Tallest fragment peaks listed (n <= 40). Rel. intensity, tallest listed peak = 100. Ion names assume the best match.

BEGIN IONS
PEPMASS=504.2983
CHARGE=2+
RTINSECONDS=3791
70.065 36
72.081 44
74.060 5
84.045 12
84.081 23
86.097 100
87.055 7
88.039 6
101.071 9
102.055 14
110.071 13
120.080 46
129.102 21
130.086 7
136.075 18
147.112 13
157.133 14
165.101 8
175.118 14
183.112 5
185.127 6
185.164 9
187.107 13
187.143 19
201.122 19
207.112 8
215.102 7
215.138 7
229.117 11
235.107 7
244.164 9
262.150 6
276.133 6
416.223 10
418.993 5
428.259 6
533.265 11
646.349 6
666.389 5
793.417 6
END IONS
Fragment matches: none made
Suggested sequence: no reliable match

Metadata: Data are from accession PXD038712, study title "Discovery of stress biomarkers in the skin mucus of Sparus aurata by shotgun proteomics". The sample under study is from Sparus aurata. The sample: material: skin mucus; treatment: hypoxia. The peptides come from proteins digested with trypsin. Acquisition was done on Q Exactive.